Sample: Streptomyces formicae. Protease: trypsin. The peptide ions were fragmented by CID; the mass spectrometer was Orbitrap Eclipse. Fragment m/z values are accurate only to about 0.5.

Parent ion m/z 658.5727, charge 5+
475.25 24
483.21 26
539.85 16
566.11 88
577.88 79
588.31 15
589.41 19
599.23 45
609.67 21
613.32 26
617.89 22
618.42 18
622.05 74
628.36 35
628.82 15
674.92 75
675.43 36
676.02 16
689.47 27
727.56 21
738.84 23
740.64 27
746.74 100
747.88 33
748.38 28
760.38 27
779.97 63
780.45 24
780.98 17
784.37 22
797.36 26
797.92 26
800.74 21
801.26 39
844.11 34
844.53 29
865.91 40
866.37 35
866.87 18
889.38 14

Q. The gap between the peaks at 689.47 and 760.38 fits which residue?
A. The interval measures 70.91 and matches alanine (A), residue mass 71.04.

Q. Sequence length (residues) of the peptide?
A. The peptide has 25 residues.

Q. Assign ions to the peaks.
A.
475.25 y3
588.31 y4
689.47 y5
760.38 y6
889.38 y7
797.36 y15(2+)
865.91 y16(2+)
577.88 y16(3+)
539.85 b4(2+)
589.41 b5(2+)
617.89 b6(2+)
779.97 b9(2+)
746.74 b17(3+)
844.11 b19(3+)
674.92 b7(2+) or b14(3+)

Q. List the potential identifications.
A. [TMTpro]-K[TMTpro]LDLVGNPIHVGGIGTGYEATLHYR - 99%

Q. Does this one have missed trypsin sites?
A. Total missed: 1 (after K1).

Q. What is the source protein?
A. LysM domain-containing protein (KY5_7199c, A0A291QL12), residues 10 to 34.

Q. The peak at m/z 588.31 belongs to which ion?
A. Ion: y4. m/z: 588.31. Corresponds to the last 4 residues (LHYR), charge 1+.

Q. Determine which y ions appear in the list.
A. y3, y4, y5, y6, y7, y15 and y16.